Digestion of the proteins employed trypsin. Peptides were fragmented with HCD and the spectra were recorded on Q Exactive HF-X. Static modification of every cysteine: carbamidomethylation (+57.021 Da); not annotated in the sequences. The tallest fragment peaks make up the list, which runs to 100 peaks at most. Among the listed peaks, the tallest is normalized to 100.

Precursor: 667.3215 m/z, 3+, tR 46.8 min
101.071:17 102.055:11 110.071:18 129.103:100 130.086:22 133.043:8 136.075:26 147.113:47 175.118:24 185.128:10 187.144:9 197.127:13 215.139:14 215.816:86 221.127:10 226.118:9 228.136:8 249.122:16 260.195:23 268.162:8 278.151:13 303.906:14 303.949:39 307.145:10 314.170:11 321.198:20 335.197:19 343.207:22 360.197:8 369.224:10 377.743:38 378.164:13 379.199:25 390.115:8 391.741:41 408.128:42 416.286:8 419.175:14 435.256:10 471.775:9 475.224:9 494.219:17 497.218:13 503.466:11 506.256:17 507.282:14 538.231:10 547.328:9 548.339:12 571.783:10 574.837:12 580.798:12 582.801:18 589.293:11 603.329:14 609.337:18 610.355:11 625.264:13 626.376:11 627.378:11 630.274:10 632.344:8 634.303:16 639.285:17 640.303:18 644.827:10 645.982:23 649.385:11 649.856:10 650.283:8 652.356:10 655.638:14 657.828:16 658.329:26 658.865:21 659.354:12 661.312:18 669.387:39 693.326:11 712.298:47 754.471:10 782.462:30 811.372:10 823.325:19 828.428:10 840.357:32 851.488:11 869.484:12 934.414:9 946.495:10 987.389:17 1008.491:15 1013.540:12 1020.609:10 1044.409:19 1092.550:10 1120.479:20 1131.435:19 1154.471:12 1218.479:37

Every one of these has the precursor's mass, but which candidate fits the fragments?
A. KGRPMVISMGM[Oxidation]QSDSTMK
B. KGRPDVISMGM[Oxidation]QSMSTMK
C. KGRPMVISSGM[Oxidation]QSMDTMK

Candidate C.

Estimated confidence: very high, 99%
Explained peaks: 147.113 -> y1, 278.151 -> y2, 379.199 -> y3, 494.219 -> y4, 625.264 -> y5, 712.298 -> y6, 840.357 -> y7, 987.389 -> y8, 1044.409 -> y9, 1131.435 -> y10, 1218.479 -> y11, 669.387 -> b6, 335.197 -> b6++, 782.462 -> b7, 391.741 -> b7++, 435.256 -> b8++, 1013.540 -> b10, 507.282 -> b10++, 580.798 -> b11++, 644.827 -> b12++, 811.372 -> b15++, 129.103 -> y1-H2O, 130.086 -> y1-NH3, 823.325 -> y7-NH3, 1154.471 -> y11-CH4SO, 652.356 -> b6-NH3, 851.488 -> b8-H2O, 571.783 -> b11-H2O++, 754.471 -> a7, 645.982 -> prec-CH4SO+++, 661.312 -> prec-H2O+++, 101.071 -> Imm-Q